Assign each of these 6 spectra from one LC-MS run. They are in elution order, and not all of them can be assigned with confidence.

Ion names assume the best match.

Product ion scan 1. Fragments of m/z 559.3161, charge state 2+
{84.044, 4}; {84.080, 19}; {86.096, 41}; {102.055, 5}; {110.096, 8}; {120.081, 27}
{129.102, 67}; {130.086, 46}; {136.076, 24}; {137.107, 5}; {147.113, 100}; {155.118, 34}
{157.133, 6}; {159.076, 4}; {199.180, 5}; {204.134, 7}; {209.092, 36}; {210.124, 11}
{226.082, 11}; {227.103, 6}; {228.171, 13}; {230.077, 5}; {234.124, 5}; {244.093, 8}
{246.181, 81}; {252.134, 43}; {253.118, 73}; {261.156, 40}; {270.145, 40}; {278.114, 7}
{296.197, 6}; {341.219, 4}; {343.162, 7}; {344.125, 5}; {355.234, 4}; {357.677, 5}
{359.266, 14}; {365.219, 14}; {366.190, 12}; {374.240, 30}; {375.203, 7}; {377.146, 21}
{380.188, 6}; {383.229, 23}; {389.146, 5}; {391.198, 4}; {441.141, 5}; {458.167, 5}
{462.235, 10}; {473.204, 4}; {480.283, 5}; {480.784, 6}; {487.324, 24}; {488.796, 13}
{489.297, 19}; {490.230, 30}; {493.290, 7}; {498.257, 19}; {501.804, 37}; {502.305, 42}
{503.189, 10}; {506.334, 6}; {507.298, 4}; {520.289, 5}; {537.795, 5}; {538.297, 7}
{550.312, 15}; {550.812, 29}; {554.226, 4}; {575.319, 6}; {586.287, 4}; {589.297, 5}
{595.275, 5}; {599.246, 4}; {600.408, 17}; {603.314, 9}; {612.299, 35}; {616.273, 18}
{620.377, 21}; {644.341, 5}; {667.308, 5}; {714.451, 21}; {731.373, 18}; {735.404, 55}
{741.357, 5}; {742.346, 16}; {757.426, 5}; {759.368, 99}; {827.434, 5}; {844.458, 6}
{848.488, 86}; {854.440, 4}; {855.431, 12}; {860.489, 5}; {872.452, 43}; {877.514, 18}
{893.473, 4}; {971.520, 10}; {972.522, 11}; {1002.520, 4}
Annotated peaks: 147.113 (y1), 246.181 (y2), 359.266 (y3), 506.334 (y4), 620.377 (y5), 735.404 (y6), 848.488 (y7), 488.796 (y8^2+), 270.145 (b2), 383.229 (b3), 498.257 (b4), 612.299 (b5), 759.368 (b6), 380.188 (b6^2+), 872.452 (b7), 971.520 (b8), 129.102 (y1-H2O), 130.086 (y1-NH3), 228.171 (y2-H2O), 480.283 (y8-NH3^2+), 252.134 (b2-H2O), 253.118 (b2-NH3), 365.219 (b3-H2O), 595.275 (b5-NH3), 741.357 (b6-H2O), 742.346 (b6-NH3), 854.440 (b7-H2O), 855.431 (b7-NH3), 355.234 (a3), 731.373 (a6), 844.458 (a7), 550.312 (prec-H2O^2+), 230.077 (internal-DN), 343.162 (internal-LDN), 375.203 (internal-NFI), 377.146 (internal-DNF), 490.230 (internal-LDNF), 84.080 (imm K-NH3), 86.096 (imm L/I), 120.081 (imm F), 480.784 (y8-NH3^2+ isotope), 972.522 (b8 isotope)
Best hit: [Delta:H(2)C(2)]-DKLDNFIVK
Match probability: 85%
Not ruled out: other (15%)
PTMs: an acetaldehyde adduct on the N-terminus | Mass error: -0.2 ppm | Residues the ladder does not order: none

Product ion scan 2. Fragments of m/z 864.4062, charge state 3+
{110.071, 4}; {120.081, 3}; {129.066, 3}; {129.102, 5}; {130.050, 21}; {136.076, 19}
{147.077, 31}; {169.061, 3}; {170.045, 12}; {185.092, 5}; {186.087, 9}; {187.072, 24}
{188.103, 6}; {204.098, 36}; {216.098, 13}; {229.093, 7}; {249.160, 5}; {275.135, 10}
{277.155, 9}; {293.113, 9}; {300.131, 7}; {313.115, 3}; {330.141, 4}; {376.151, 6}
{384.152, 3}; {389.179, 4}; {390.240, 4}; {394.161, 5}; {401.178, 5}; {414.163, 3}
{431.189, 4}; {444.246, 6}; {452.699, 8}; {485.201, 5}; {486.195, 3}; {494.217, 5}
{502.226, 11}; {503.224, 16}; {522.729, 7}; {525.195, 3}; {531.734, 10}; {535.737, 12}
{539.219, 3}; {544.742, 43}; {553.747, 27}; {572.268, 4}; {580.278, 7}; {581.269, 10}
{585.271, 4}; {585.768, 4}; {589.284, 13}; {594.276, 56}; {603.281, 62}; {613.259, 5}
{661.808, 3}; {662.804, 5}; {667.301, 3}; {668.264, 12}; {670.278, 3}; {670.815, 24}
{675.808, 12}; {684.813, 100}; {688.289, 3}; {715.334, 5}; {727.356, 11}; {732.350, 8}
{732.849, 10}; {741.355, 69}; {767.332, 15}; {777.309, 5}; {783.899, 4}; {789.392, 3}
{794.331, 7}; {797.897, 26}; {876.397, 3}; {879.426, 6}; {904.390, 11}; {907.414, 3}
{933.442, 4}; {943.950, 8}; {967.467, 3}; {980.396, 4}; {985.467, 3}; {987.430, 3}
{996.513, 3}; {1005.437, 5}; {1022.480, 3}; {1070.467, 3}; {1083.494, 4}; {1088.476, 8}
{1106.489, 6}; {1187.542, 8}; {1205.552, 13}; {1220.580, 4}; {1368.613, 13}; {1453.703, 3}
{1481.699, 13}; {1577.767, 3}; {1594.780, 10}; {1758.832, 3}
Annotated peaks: 147.077 (y1), 204.098 (y2), 275.135 (y3), 389.179 (y4), 503.224 (y5), 216.098 (b2), 539.219 (b5), 668.264 (b6), 767.332 (b7), 904.390 (b8), 452.699 (b8^2+), 1005.437 (b9), 1106.489 (b10), 553.747 (b10^2+), 1205.552 (b11), 603.281 (b11^2+), 1368.613 (b12), 684.813 (b12^2+), 1481.699 (b13), 741.355 (b13^2+), 1594.780 (b14), 797.897 (b14^2+), 879.426 (b15^2+), 943.950 (b16^2+), 129.066 (y1-H2O), 130.050 (y1-NH3), 186.087 (y2-H2O), 187.072 (y2-NH3), 486.195 (y5-NH3), 688.289 (y7-NH3), 980.396 (y9-NH3), 384.152 (b4-H2O), 987.430 (b9-H2O), 494.217 (b9-H2O^2+), 1088.476 (b10-H2O), 544.742 (b10-H2O^2+), 1187.542 (b11-H2O), 594.276 (b11-H2O^2+), 675.808 (b12-H2O^2+), 732.350 (b13-H2O^2+), 732.849 (b13-NH3^2+), 1577.767 (b14-NH3), 985.467 (b17-H2O^2+), 188.103 (a2), 876.397 (a8), 1453.703 (a13), 229.093 (internal-NN), 249.160 (internal-YL-CO), 277.155 (internal-YL), 293.113 (internal-YE), 300.131 (internal-NNA), 330.141 (internal-TNN), 376.151 (internal-YET-H2O), 390.240 (internal-YLI), 394.161 (internal-YET), 401.178 (internal-TNNA), 431.189 (internal-TTNN), 110.071 (imm H), 136.076 (imm Y)
Best hit: NTADHEVHTTVYLIYETTNNAGQ
Match probability: 99%
Not ruled out: -
PTMs: none | Mass error: +1.2 ppm | Residues the ladder does not order: N1-T2, A3-H5

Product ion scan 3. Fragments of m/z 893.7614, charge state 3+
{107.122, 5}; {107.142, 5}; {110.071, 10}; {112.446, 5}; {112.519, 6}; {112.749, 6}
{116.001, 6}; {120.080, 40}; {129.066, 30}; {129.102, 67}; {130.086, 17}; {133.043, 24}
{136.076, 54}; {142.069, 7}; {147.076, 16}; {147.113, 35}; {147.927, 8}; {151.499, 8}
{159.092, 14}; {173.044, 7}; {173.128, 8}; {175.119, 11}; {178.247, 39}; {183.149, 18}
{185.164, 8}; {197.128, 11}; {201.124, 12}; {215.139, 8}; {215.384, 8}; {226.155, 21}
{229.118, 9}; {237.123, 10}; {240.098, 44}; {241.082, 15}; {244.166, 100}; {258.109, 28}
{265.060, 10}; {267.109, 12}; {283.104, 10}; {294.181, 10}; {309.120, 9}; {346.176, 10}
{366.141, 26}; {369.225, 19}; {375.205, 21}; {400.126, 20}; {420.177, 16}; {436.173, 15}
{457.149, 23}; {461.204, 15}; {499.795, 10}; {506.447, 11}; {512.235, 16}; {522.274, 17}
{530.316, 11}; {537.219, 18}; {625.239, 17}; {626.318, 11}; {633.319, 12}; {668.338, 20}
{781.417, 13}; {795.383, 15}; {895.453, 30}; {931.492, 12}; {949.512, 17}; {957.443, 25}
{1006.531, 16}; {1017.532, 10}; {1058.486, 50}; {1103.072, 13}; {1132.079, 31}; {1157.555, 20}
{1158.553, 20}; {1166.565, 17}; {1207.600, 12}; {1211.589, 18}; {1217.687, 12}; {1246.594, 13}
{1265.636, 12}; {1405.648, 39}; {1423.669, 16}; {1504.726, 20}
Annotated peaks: 147.113 (y1), 244.166 (y2), 375.205 (y3), 522.274 (y4), 957.443 (y7), 1058.486 (y8), 1157.555 (y9), 1103.072 (y19^2+), 1211.589 (y21^2+), 258.109 (b2), 626.318 (b11^2+), 1423.669 (b13), 129.102 (y1-H2O), 130.086 (y1-NH3), 226.155 (y2-H2O), 240.098 (b2-H2O), 241.082 (b2-NH3), 400.126 (b3-H2O), 457.149 (b4-H2O), 625.239 (b6-H2O), 1405.648 (b13-H2O), 1504.726 (b14-H2O), 173.128 (internal-VT-CO), 201.124 (internal-VT), 420.177 (internal-E[Methyl]EF), 436.173 (internal-YE[Methyl]E), 512.235 (internal-PIEGD), 537.219 (internal-TYE[Methyl]E), 120.080 (imm F), 133.043 (imm C(cam)), 136.076 (imm Y), 1158.553 (y9 isotope)
Best hit: EQC[Carbamidomethyl]GPALRPIEGDVVTYE[Methyl]EFMPK
Match probability: 45%
Not ruled out: EQC[Carbamidomethyl]GPALRPIEGDVVTYEE[Methyl]FMPK (45%)

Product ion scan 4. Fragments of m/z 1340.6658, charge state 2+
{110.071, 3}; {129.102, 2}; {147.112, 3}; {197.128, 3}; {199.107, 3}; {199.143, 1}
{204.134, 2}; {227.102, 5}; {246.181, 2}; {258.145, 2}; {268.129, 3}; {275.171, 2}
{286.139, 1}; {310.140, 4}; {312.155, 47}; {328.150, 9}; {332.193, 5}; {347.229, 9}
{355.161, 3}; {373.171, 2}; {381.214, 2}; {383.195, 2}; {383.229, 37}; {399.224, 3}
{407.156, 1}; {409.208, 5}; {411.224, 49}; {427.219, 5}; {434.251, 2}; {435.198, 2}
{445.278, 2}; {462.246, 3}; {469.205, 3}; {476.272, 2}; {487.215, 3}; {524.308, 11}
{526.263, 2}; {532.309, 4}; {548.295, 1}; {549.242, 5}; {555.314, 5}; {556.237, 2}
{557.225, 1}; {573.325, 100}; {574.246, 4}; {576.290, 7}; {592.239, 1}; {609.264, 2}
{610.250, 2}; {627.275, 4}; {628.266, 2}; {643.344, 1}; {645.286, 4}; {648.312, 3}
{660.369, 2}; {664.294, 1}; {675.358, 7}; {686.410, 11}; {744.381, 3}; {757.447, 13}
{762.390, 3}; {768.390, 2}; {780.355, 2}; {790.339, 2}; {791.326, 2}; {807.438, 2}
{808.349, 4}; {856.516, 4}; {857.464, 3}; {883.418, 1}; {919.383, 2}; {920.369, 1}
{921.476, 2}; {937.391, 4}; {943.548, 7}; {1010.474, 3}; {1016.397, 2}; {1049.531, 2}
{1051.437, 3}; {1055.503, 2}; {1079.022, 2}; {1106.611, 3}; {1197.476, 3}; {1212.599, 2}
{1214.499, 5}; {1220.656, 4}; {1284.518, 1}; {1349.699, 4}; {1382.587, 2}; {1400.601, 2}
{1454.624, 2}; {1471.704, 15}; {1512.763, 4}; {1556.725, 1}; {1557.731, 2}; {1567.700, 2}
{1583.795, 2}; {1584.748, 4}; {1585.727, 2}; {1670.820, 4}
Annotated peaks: 147.112 (y1), 275.171 (y3), 332.193 (y4), 445.278 (y5), 532.309 (y6), 660.369 (y7), 807.438 (y8), 921.476 (y9), 1049.531 (y10), 1212.599 (y11), 1556.725 (y14), 258.145 (y3-NH3), 643.344 (y7-NH3), 268.129 (b3-NH3), 129.102 (a2), 110.071 (imm H), 1557.731 (y14 isotope)
Best hit: VGQHNISLC[Carbamidomethyl]ITQDYQNFQSLGGAK with an M+2 precursor
Match probability: 30%
Not ruled out: VGQ[Deamidated]HNISLC[Carbamidomethyl]ITQDYQNFQSLGGAK with an M+1 precursor (30%); VGQHN[Deamidated]ISLC[Carbamidomethyl]ITQDYQNFQSLGGAK with an M+1 precursor (25%); other (15%)
Source protein: Trypsin (CTM46_07935, A0A2D3LL73)

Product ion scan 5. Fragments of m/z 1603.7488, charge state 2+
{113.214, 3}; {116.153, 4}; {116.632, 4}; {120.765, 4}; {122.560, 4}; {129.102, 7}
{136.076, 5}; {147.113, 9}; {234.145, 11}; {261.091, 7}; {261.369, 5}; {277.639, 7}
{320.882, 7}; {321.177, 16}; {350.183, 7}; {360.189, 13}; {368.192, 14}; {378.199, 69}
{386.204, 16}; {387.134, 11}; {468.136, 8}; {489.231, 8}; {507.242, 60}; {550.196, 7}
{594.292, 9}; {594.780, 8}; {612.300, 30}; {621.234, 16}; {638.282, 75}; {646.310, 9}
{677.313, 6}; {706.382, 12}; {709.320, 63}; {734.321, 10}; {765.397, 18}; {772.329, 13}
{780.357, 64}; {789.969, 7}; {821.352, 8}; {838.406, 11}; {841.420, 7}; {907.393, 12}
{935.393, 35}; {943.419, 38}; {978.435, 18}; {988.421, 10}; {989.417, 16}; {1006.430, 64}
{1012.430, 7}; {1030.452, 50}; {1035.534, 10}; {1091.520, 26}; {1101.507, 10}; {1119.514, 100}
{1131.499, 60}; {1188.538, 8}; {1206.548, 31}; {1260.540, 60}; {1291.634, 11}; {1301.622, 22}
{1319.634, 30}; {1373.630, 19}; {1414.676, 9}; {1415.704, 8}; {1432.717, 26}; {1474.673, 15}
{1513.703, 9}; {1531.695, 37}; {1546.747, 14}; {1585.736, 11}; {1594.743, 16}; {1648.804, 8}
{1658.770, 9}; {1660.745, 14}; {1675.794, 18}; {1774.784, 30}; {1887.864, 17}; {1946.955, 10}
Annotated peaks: 147.113 (y1), 234.145 (y2), 321.177 (y3), 378.199 (y4), 507.242 (y5), 638.282 (y6), 709.320 (y7), 780.357 (y8), 943.419 (y9), 1030.452 (y10), 1131.499 (y11), 1260.540 (y12), 1373.630 (y13), 1474.673 (y14), 1531.695 (y15), 1660.745 (y16), 1774.784 (y17), 1887.864 (y18), 386.204 (b4), 612.300 (b6), 772.329 (b7), 935.393 (b8), 1006.430 (b9), 1119.514 (b10), 1206.548 (b11), 1319.634 (b12), 1432.717 (b13), 1546.747 (b14), 1675.794 (b15), 838.406 (b15^2+), 1946.955 (b18), 129.102 (y1-H2O), 360.189 (y4-H2O), 489.231 (y5-H2O), 368.192 (b4-H2O), 594.292 (b6-H2O), 988.421 (b9-H2O), 1101.507 (b10-H2O), 1188.538 (b11-H2O), 1301.622 (b12-H2O), 1658.770 (b15-NH3), 907.393 (a8), 978.435 (a9), 1091.520 (a10), 1291.634 (a12), 1594.743 (prec-H2O^2+), 261.091 (internal-ME), 387.134 (internal-PEC[Carbamidomethyl]), 550.196 (internal-PEC[Carbamidomethyl]Y), 621.234 (internal-PEC[Carbamidomethyl]YA), 734.321 (internal-PEC[Carbamidomethyl]YAI), 136.076 (imm Y)
Best hit: [Delta:H(2)C(2)]-KGSSPEC[Carbamidomethyl]YAISLLNEGTIETSYAAMEGSSK
Match probability: 85%
Not ruled out: other (15%)
PTMs: an acetaldehyde adduct on the N-terminus and carbamidomethylation on C7 | Mass error: +1.1 ppm | Residues the ladder does not order: K1-S4, P5-E6

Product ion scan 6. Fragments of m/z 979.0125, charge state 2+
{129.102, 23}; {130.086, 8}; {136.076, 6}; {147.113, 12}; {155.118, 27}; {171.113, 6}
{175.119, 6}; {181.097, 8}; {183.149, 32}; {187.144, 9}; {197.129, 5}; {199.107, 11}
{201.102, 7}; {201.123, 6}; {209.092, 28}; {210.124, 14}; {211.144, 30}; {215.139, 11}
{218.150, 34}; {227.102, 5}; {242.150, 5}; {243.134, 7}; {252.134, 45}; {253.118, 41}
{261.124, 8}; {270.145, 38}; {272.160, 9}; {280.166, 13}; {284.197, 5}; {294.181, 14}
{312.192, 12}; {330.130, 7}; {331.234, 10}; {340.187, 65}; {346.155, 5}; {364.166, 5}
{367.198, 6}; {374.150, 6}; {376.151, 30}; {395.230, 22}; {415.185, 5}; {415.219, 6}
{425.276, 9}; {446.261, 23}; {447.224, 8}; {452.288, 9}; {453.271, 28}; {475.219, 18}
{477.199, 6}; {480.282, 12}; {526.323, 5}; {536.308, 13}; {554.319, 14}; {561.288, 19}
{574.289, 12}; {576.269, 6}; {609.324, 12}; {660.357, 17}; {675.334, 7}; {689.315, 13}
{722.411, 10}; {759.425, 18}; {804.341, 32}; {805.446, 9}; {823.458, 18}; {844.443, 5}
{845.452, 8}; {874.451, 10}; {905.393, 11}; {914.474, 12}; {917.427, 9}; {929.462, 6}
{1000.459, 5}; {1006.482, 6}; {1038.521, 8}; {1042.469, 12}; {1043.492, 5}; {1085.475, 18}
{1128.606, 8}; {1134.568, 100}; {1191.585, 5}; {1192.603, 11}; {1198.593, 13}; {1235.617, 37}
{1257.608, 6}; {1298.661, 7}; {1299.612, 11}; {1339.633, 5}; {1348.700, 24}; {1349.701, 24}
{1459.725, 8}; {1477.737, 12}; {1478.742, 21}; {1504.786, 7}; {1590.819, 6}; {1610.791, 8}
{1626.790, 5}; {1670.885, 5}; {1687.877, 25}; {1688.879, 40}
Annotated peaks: 147.113 (y1), 218.150 (y2), 331.234 (y3), 446.261 (y4), 561.288 (y5), 660.357 (y6), 759.425 (y7), 874.451 (y8), 1134.568 (y10), 1235.617 (y11), 1348.700 (y12), 1477.737 (y13), 1590.819 (y14), 1687.877 (y15), 844.443 (y15^2+), 270.145 (b2), 367.198 (b3), 480.282 (b4), 609.324 (b5), 722.411 (b6), 823.458 (b7), 1198.593 (b10), 1626.790 (b14), 129.102 (y1-H2O), 130.086 (y1-NH3), 201.123 (y2-NH3), 1459.725 (y13-H2O), 252.134 (b2-H2O), 253.118 (b2-NH3), 805.446 (b7-H2O), 242.150 (a2), 452.288 (a4), 171.113 (internal-TP-CO), 181.097 (internal-TP-H2O), 183.149 (internal-PL-CO), 187.144 (internal-LT-CO), 197.129 (internal-LT-H2O), 199.107 (internal-TP), 211.144 (internal-PL), 215.139 (internal-LT), 243.134 (internal-LE), 261.124 (internal-PY), 294.181 (internal-LTP-H2O), 312.192 (internal-LTP), 330.130 (internal-VDD), 340.187 (internal-PLE), 376.151 (internal-PYD), 415.185 (internal-DDIA), 453.271 (internal-PLEL), 475.219 (internal-PYDV), 477.199 (internal-TPYD), 554.319 (internal-PLELT), 574.289 (internal-PYDVV), 689.315 (internal-PYDVVD), 136.076 (imm Y), 1349.701 (y12 isotope), 1478.742 (y13 isotope), 1688.879 (y15 isotope)
Best hit: [Delta:H(2)C(2)]-DKPLELTPYDVVDDIAK
Match probability: 85%
Not ruled out: other (15%)
PTMs: an acetaldehyde adduct on the N-terminus | Mass error: +0.7 ppm | Residues the ladder does not order: D1-K2, P8-Y9

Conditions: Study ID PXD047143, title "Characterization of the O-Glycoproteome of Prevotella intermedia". organism=Prevotella intermedia ATCC 25611 = DSM 20706. The sample: strain: ATCC 25611. The sample was digested using trypsin. Tandem mass spectra were obtained on Orbitrap Fusion Lumos.